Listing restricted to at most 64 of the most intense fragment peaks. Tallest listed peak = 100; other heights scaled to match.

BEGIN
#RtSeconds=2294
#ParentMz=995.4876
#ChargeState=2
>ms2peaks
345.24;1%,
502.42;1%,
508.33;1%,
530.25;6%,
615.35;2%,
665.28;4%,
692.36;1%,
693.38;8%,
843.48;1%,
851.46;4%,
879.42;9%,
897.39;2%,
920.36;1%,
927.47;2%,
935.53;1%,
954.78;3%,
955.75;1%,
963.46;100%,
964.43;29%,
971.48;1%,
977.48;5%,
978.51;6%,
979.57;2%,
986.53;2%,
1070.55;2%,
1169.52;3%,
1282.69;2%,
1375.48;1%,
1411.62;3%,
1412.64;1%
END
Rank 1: (tmt)-QQEC(nem)GVAVLEQM(ox)ER, good, 90%
Elemental formula: C79[13C]4H137N22[15N]O29S2
Precursor mass error: +5.4 ppm
Matched intensity: 6%
Bonds covered: 5 of 13
Protein's organism: Mus musculus
Precursor neutral mass: 1988.961 Da
Stretches of unproven order: Q1-E3, C4-A7, Q11-R14
Matched peaks:
mz,ion
615.35,b3
1070.55,b7
1169.52,b8
1282.69,b9
1411.62,b10
1412.64,b10 13C

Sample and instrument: Sample source (organism): Mus musculus. The protease here was trypsin. Run on LTQ Orbitrap Velos, fragmented with CID. Fragment m/z values are accurate only to about 0.5.